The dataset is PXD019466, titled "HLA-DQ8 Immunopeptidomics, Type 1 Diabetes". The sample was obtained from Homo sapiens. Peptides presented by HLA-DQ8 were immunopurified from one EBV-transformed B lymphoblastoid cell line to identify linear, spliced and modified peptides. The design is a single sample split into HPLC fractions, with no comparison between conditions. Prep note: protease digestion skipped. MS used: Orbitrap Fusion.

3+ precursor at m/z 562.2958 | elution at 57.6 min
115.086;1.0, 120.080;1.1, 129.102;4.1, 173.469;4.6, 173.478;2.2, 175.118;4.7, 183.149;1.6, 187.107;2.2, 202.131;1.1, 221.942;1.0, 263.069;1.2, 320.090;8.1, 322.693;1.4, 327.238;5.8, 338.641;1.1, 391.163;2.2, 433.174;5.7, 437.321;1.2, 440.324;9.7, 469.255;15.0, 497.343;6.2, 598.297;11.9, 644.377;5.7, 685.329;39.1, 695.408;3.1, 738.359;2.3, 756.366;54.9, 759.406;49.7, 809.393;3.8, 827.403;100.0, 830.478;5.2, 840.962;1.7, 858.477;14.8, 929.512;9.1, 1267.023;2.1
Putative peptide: KVVIGM(+15.99)DVAASEFFR
Confidence: 99%
Modified residues: oxidation on M6; Chemical formula: C76H121N19O22S; Precursor error: +0.1 ppm; Bonds covered: 11 of 14; Species: Homo sapiens; Measured neutral mass: 1683.866 Da; Residues whose order the peaks leave open: K1-V3
Interpreted peaks: imm(F) 120.080; y(1) 175.118; int M(+15.99)D 263.069; int GM(+15.99)D 320.090; b(6)^2 322.693; b(3) 327.238; int IGM(+15.99)D 433.174; b(4) 440.324; y(3) 469.255; b(5) 497.343; y(4) 598.297; b(6) 644.377; y(5) 685.329; b(7)-64 695.408; y(6)-18 738.359; y(6) 756.366; b(7) 759.406; y(7)-18 809.393; y(7) 827.403; a(8) 830.478; b(8) 858.477; b(9) 929.512